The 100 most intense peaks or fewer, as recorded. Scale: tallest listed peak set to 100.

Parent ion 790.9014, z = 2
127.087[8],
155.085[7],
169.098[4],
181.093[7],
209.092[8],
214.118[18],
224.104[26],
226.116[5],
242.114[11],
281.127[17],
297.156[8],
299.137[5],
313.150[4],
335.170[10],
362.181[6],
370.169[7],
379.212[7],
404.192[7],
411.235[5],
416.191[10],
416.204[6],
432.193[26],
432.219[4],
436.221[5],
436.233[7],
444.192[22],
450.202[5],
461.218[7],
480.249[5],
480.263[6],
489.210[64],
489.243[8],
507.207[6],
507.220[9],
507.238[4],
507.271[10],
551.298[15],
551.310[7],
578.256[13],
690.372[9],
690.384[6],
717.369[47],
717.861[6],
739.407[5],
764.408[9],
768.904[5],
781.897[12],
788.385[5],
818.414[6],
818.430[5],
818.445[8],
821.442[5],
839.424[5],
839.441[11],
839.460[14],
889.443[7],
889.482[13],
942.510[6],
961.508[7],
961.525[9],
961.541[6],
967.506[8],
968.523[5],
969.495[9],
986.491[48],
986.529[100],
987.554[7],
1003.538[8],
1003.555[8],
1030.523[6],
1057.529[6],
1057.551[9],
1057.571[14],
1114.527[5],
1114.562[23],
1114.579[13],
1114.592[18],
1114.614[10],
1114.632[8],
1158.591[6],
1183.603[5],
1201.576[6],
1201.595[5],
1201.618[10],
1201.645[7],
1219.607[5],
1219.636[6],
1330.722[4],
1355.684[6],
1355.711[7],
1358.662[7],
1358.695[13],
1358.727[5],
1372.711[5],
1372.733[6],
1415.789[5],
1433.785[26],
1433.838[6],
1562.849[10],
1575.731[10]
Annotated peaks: 379.212 y3 +RGF; 480.263 y4 +T; 551.298 y5 +A; 1003.538 y9; 1372.711 y14; 209.092 b2 +(-17.03)-QP; 450.202 b5 +GPS; 507.220 b6 +G; 578.256 b7 +A; 1030.523 b11; 1358.695 b14 +ATR; 362.181 y3-NH3; 690.372 y6-NH3; 818.430 y7-NH3; 889.482 y8-NH3; 986.529 y9-NH3; 1057.551 y10-NH3; 1114.579 y11-NH3; 1201.618 y12-NH3; 1355.684 y14-NH3; 432.193 b5-H2O; 489.210 b6-H2O; 507.238 b11-NH3 2+; 781.897 precursor-H2O 2+; 224.104 internal GPS-H2O; 242.114 internal GPS; 297.156 internal PAQ; 299.137 internal GPSG; 313.150 internal PSGA
Candidates: {"(-17.03)-QPGPSGAPAQRATRGF": "99%"}
Formula: C68H105N23O21 | Theoretical neutral mass: 1579.7855 Da | Error: +1.7 ppm | Protein match: Reticulophagy regulator 3 (RETREG3, Q86VR2) | Location: 415-430 | Organism: Homo sapiens | Measured neutral mass: 1579.788 Da | Stretches of unproven order: Q1-P2, G3-S5, P8-R11, G15-F16

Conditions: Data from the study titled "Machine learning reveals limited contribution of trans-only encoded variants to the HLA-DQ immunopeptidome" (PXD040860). The sample derives from Homo sapiens. Experimental condition: run type: fraction series; strain: IHW09090; material: HLA-homozygous B lymphoblastoid cells; medium: RPMI with 15% fetal bovine serum and sodium pyruvate; extract: HLA-DQ-bound peptides (SPVL3 antibody affinity eluate); fraction: RP-HPLC fraction 18. These are peptides measured without any protease digest. Instrument of acquisition: TripleTOF 5600.